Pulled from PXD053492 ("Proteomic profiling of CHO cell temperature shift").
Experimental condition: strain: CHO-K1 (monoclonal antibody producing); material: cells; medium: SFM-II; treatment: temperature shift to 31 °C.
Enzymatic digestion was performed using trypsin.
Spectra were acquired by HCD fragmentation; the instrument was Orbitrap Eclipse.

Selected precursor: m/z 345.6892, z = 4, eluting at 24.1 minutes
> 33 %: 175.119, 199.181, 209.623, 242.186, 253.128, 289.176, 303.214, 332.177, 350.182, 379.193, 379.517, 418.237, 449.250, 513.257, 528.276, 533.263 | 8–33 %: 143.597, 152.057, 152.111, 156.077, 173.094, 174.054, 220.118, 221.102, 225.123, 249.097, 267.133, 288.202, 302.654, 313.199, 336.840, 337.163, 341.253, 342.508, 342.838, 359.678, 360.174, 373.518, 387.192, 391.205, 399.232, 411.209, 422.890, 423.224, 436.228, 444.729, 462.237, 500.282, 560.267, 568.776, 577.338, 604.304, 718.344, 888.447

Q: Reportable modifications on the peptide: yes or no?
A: No, there is none to report.

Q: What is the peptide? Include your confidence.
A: LLQHGINADDKR
Confidence: very high
Competing matches: n/a

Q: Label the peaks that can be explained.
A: y2-NH3^2 143.597, y2^2 152.111, y1 175.119, a2 199.181, y3^2 209.623, y4^2 267.133, y5^2 302.654, y2 303.214, y9^3 342.508, y6^2 359.678, y3 418.237, y11^3 422.890, internal-LQHG 436.228, y8^2 444.729, y9^2 513.257, y4 533.263, y10-NH3^2 568.776, y5 604.304, y6 718.344, y8 888.447

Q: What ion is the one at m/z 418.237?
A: mz=418.237; ion=y3; description=the last 3 residues (DKR), charge 1+

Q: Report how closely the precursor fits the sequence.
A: The calculated m/z equals 345.6902; accordingly, the error equals -2.9 ppm.

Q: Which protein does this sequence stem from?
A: Importin-9 (I79_004830, G3H3I2), residues 845 to 856; it is shared, with other genes numbering 2.